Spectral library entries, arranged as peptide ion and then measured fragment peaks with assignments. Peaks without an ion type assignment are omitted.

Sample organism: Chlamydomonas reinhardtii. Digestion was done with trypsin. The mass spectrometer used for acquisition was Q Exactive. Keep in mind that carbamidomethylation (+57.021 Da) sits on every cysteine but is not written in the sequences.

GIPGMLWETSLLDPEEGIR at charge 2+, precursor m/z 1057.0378
288.2030 (37) [y2]
345.2300 (26) [y3]
399.2080 (66) [internal IPGM]
456.2310 (42) [b5]
585.2860 (143) [internal PGMLW]
700.3640 (341) [y6]
714.3260 (58) [internal PGMLWE]
727.3970 (30) [a7]
755.3860 (28) [b7]
798.3650 (29) [y7-NH3]
815.3950 (173) [y7]
884.4360 (74) [b8]
928.4780 (138) [y8]
967.4760 (34) [b9-H2O]
985.4820 (48) [b9]
1128.5990 (27) [y10]
1229.6379 (82) [y11]
1942.9650 (999) [y17]
Assignment confidence: very high